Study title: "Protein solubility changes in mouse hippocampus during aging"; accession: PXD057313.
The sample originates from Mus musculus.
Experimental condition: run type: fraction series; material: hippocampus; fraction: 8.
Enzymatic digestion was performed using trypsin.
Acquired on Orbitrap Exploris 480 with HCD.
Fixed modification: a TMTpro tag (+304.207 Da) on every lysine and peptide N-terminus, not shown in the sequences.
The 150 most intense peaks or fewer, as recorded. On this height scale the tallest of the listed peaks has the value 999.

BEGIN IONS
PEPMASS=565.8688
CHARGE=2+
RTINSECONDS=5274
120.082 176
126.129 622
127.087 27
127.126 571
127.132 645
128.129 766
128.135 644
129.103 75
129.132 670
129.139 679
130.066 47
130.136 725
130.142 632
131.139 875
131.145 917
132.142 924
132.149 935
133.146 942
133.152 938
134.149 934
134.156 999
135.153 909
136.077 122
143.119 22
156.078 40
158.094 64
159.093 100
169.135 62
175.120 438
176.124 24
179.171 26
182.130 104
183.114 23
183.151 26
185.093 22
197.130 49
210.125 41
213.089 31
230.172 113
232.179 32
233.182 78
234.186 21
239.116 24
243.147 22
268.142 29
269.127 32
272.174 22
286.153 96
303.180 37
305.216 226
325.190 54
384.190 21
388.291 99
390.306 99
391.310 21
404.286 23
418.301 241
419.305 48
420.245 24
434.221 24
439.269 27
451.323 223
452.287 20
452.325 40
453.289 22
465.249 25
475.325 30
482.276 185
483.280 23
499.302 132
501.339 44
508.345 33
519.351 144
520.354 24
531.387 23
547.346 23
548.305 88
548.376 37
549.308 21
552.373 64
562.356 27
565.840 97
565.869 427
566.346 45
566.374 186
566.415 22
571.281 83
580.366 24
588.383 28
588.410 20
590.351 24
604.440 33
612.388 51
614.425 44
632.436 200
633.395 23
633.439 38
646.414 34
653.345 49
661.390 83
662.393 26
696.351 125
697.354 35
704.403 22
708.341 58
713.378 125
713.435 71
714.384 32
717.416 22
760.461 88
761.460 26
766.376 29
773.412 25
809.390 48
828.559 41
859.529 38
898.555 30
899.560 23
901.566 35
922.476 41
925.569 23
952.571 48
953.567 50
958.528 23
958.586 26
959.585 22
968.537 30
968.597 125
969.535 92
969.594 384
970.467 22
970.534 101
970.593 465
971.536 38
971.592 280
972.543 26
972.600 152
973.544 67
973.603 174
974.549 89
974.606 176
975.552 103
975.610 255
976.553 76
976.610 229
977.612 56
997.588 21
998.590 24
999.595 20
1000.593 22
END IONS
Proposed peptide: LTIPVQR (strong)
Modifications: only the fixed ones | Calculated monoisotopic mass: 1129.7144 Da | Precursor error: +7.7 ppm | Explained intensity: 72% | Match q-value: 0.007 | Source protein: E3 ubiquitin-protein ligase HECW2 (Hecw2, Q6I6G8) | Residues: 281-287 | Organism: Mus musculus | Neutral mass: 1129.723 Da | Residues whose order the peaks leave open: P4-V5
What each peak is: 175.120 = y1 | 303.180 = y2 | 499.302 = y4 | 612.388 = y5 | 713.435 = y6 | 418.301 = b1 | 519.351 = b2 | 632.436 = b3 | 828.559 = b5 | 158.094 = y1-NH3 | 286.153 = y2-NH3 | 482.276 = y4-NH3 | 501.339 = b2-H2O | 614.425 = b3-H2O | 390.306 = a1 | 604.440 = a3 | 565.869 = parent++ | 325.190 = int PVQ | 305.216 = cleaved tag | 126.129 = reporter | 127.126 = reporter | 127.132 = reporter | 128.129 = reporter | 128.135 = reporter | 129.132 = reporter | 129.139 = reporter | 130.136 = reporter | 130.142 = reporter | 131.139 = reporter | 131.145 = reporter | 132.142 = reporter | 132.149 = reporter | 133.146 = reporter | 133.152 = reporter | 134.149 = reporter | 134.156 = reporter | 135.153 = reporter | 176.124 = y1 13C | 391.310 = a1 13C | 419.305 = b1 13C | 483.280 = y4-NH3 13C | 520.354 = b2 13C | 566.374 = parent++ 13C | 633.439 = b3 13C